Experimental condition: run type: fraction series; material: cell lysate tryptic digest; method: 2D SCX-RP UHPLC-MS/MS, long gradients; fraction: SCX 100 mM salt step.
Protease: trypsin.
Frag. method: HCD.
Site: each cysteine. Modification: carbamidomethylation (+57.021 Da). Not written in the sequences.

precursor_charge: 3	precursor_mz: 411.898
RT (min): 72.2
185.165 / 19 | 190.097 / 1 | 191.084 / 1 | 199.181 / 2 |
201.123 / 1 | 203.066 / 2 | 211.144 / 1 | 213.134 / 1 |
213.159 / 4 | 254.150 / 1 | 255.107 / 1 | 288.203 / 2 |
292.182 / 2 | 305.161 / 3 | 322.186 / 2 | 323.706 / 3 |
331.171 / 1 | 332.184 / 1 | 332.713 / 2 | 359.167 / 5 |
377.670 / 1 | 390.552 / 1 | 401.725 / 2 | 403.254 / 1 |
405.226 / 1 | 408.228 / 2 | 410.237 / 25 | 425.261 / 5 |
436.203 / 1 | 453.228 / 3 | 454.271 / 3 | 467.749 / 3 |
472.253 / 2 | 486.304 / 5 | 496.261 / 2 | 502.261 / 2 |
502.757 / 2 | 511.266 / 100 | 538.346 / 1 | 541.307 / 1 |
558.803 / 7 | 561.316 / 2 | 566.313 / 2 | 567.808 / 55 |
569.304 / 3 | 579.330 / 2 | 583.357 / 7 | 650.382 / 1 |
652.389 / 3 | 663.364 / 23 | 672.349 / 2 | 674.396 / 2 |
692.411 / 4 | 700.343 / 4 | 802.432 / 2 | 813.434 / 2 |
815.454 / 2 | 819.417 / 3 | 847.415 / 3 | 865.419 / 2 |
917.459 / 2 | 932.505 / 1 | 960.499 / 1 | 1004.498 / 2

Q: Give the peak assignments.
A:
mz,ion
322.186,y2
453.228,y3
566.313,y4
663.364,y5
332.184,y5++
410.237,y6++
467.749,y7++
511.266,y8++
567.808,y9++
213.159,b2
305.161,y2-NH3
436.203,y3-NH3
802.432,y6-NH3
401.725,y6-NH3++
917.459,y7-NH3
1004.498,y8-NH3
502.261,y8-H2O++
502.757,y8-NH3++
558.803,y9-H2O++
185.165,a2
201.123,int LS
203.066,int SN(+0.98)
211.144,int PI
359.167,int SN(+0.98)R
472.253,int LSN(+0.98)R

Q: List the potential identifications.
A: VLSN(+0.98)RPIMFR
Confidence in the match: 99%